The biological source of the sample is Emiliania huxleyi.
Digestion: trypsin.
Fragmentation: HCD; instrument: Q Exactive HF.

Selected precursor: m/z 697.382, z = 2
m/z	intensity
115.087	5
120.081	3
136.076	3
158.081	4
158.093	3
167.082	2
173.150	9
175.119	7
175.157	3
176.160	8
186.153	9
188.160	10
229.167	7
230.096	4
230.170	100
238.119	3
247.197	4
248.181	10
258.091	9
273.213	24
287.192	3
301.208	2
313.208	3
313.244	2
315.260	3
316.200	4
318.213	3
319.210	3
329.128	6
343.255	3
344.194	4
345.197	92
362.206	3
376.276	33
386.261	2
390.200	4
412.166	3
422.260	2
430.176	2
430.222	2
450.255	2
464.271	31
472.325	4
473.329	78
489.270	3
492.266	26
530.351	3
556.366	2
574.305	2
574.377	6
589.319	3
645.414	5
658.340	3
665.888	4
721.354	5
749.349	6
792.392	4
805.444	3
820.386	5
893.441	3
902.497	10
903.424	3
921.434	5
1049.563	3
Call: [+229.1629]-DFPC[+57.0215]ATPK[+229.1629]
Reliability: 0.99
Other contenders: none in contention
Mods: a TMT 6/10/11-plex tag on the N-terminus, carbamidomethylation on C4 and a TMT 6/10/11-plex tag on K8 | Molecular formula: C57[13C]8H102N12[15N]2O17S | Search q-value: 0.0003 | Residues whose order the peaks leave open: none
Peak labels:
| m/z | ion |
|---|---|
| 376.276 | y1 |
| 473.329 | y2 |
| 574.377 | y3 |
| 645.414 | y4 |
| 805.444 | y5 |
| 902.497 | y6 |
| 1049.563 | y7 |
| 345.197 | b1 |
| 492.266 | b2 |
| 589.319 | b3 |
| 749.349 | b4 |
| 820.386 | b5 |
| 921.434 | b6 |
| 556.366 | y3-18 |
| 903.424 | b6-18 |
| 464.271 | a2 |
| 721.354 | a4 |
| 792.392 | a5 |
| 893.441 | a6 |
| 230.096 | int PC[+57.0215]-28 |
| 258.091 | int PC[+57.0215] |
| 329.128 | int PC[+57.0215]A |
| 430.176 | int PC[+57.0215]AT |
| 120.081 | F immonium |
| 230.170 | whole tag |